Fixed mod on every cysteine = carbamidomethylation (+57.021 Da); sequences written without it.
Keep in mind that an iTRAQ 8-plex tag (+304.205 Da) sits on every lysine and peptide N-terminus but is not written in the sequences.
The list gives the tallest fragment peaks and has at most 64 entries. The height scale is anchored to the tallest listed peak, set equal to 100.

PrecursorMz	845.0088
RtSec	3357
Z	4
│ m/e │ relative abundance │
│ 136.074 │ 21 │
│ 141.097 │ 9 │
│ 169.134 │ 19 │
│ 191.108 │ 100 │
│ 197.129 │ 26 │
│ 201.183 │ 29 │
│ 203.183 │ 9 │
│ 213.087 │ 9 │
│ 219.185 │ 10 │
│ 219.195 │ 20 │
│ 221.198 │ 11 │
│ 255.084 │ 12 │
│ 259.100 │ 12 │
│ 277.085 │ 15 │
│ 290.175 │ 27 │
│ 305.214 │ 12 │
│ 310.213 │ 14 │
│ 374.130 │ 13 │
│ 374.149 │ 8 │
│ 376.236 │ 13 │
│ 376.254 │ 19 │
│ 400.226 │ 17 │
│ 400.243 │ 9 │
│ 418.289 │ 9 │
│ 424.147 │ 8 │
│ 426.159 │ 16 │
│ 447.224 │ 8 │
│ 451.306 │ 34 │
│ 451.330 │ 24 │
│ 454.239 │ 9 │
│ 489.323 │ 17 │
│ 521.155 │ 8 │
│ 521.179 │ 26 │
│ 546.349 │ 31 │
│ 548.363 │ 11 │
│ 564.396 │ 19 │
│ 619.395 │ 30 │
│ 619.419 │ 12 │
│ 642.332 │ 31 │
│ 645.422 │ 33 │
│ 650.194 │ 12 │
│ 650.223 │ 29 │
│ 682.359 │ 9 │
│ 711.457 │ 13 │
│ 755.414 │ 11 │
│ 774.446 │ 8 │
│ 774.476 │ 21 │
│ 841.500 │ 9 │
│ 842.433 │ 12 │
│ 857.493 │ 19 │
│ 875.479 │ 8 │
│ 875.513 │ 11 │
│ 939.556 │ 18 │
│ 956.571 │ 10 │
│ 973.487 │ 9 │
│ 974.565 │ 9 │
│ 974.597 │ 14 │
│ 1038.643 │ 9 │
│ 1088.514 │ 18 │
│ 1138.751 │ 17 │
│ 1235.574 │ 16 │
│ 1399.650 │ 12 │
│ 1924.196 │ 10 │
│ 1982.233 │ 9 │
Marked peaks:
136.074	immonium Y
305.214	whole tag
310.213	y3++
376.254	b1
447.224	internal-PVSY
451.330	y1
489.323	b2
546.349	b3
619.419	y3
645.422	b4
774.476	b5
857.493	b6-H2O
875.513	b6
956.571	b7-H2O
974.597	b7
1038.643	y14-H2O++
1138.751	y5
1924.196	y12
Peptide: ALGVETVPVLIGPVSYLLLSKPAK [probable, 90%]
Modified residues: only the fixed ones | Chemical formula: C138[13C]21H270N35[15N]3O40 | Calculated monoisotopic mass: 3376.0877 Da | Intensity explained: 28% | Backbone bonds with an ion: 11 of 23 | Measured neutral mass: 3376.006 Da | Residues whose order the peaks leave open: P8-G12, P13-L19, S20-K21, P22-A23

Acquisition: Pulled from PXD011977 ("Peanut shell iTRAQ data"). The material is from Arachis hypogaea. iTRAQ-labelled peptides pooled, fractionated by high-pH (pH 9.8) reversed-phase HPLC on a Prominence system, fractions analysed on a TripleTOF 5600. Cleaved with trypsin. The data come from TripleTOF 5600.